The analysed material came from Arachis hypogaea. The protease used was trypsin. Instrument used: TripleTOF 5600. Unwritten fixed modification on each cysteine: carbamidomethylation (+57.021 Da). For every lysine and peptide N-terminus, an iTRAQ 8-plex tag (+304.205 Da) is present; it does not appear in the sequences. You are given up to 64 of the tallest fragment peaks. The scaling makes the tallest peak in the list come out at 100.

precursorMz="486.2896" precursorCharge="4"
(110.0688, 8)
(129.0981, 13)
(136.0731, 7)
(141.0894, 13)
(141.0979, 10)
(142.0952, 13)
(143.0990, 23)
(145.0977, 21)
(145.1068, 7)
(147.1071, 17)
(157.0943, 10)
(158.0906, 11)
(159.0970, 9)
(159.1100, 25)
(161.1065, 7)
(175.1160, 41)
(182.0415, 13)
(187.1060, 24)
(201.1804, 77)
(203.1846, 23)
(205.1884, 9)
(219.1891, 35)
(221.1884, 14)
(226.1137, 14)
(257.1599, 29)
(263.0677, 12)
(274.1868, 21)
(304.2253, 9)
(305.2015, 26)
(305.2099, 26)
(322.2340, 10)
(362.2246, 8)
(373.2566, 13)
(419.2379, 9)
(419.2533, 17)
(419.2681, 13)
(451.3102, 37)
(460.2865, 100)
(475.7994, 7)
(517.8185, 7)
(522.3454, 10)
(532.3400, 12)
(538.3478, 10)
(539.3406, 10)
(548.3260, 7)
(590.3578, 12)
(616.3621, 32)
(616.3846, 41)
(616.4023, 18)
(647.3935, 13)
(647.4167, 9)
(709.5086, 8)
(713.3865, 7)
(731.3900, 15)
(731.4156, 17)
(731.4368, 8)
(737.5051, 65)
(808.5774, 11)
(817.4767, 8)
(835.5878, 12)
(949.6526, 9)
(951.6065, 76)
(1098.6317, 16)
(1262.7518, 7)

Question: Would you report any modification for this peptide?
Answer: Affirmative: oxidation on M4.

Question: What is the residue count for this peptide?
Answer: The peptide has 12 residues.

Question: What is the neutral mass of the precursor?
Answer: Mass (neutral) 1941.129 Da, computed as (m/z − 1.00728) × 4.

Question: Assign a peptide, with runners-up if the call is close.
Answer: {"KVDM(+15.99)LDGVSVVR": "99%"}

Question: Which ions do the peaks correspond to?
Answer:
158.0906: y1-NH3
175.1160: y1
257.1599: y2-NH3
274.1868: y2
305.2099: whole tag
373.2566: y3
460.2865: y4
616.3846: y6
709.5086: a1
713.3865: y7-H2O
731.4156: y7
737.5051: b1
808.5774: a2
951.6065: b3
1098.6317: b4
1262.7518: b6-CH4SO

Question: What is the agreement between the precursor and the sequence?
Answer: The theoretical value, m/z 486.2867, yields a relative error of +5.9 ppm.

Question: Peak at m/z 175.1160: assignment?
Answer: The ion y1 gives the peak at m/z 175.1160; it corresponds to the last residue (R), charge 1+.

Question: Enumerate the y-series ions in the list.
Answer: y1, y2, y3, y4, y6 and y7.